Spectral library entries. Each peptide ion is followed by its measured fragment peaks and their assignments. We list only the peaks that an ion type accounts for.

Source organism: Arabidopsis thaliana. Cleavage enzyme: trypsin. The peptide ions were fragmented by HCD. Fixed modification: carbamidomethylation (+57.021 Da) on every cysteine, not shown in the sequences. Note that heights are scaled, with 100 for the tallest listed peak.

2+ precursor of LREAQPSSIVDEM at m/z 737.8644
1196.624: 63% "b(11)",
1081.598: 27% "b(10)",
1053.606: 56% "a(10)",
982.530: 69% "b(9)",
954.536: 70% "a(9)",
869.447: 70% "b(8)",
851.436: 46% "b(8)-18",
782.416: 14% "b(7)",
598.332: 100% "b(5)",
570.337: 25% "a(5)",
426.224: 13% "b(8)-18^2+",
261.091: 46% "y(2)-18",
150.058: 30% "y(1)"
Match probability: 0.99

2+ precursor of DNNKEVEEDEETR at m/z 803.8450
1377.613: 4% "y(11)",
1263.569: 21% "y(10)",
1135.472: 92% "y(9)",
1117.463: 19% "y(9)-18",
1006.432: 100% "y(8)",
907.364: 58% "y(7)",
889.353: 8% "y(7)-18",
795.333: 10% "parent-17^2+",
778.321: 23% "y(6)",
737.819: 4% "y(12)-17^2+",
680.804: 4% "y(11)-17^2+",
649.279: 20% "y(5)",
632.282: 10% "y(10)^2+",
601.257: 15% "b(5)",
584.232: 12% "b(5)-17",
583.248: 9% "b(5)-18",
534.253: 30% "y(4)",
455.190: 7% "b(4)-17",
405.210: 5% "y(3)",
344.122: 5% "b(3)",
327.092: 7% "b(3)-17",
276.167: 22% "y(2)",
243.145: 9% "int(NK)",
230.077: 20% "b(2)",
213.051: 5% "b(2)-17",
212.067: 4% "b(2)-18",
202.081: 4% "a(2)",
175.119: 11% "y(1)"
Match probability: 0.99

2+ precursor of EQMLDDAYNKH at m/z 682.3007
1106.500: 22% "y(9)",
975.445: 30% "y(8)",
862.367: 42% "y(7)",
632.313: 16% "y(5)",
371.139: 24% "b(3)-18",
302.099: 20% "int(DDA)",
258.108: 70% "b(2)",
241.081: 21% "b(2)-17",
240.098: 100% "b(2)-18",
230.114: 18% "a(2)",
156.076: 66% "y(1)",
136.075: 17% "immonium Y"
Match probability: 0.99

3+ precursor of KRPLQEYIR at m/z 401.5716
691.342: 41% "y(5)-17",
580.310: 42% "y(4)",
478.313: 21% "b(4)-17",
451.267: 45% "y(3)",
288.203: 28% "y(2)",
271.177: 28% "y(2)-17",
268.176: 54% "b(2)-17",
175.118: 100% "y(1)",
136.075: 60% "immonium Y"
Match probability: 0.99